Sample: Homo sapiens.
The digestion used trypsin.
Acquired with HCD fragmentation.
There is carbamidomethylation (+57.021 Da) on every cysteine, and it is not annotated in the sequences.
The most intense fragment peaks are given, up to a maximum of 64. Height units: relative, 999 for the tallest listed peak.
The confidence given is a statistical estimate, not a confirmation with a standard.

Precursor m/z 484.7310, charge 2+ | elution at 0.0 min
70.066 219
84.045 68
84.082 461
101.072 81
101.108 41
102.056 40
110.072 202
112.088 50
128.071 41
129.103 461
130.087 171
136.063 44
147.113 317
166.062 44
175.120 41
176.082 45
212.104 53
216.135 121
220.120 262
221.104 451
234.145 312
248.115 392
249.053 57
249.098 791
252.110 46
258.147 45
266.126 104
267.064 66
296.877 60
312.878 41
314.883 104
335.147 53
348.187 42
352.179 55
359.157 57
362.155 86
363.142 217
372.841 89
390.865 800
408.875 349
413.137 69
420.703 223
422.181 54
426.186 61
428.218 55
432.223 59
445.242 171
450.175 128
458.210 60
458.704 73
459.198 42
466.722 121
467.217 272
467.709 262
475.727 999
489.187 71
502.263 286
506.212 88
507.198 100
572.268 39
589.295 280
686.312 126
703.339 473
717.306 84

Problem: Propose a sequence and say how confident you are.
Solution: QHNSGPNSK (prob. 99%)

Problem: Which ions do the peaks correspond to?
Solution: imm P at 70.066, imm Q-NH3 at 84.045, imm K-NH3 at 84.082, a1 at 101.072, imm K at 101.108, imm H at 110.072, y1-H2O at 129.103, y1-NH3 at 130.087, y1 at 147.113, PN internal at 212.104, y2-H2O at 216.135, y2 at 234.145, b2-H2O at 248.115, b2-NH3 at 249.098, HN internal at 252.110, b2 at 266.126, y3 at 348.187, b7-H2O²⁺ at 359.157, b3-H2O at 362.155, b3-NH3 at 363.142, y8²⁺ at 420.703, y4-NH3 at 428.218, y4 at 445.242, b4-NH3 at 450.175, prec-H2O²⁺ at 475.727, y5 at 502.263, b5-H2O at 506.212, b5-NH3 at 507.198, y6-NH3 at 572.268, y6 at 589.295, y7-NH3 at 686.312, y7 at 703.339, b7-H2O at 717.306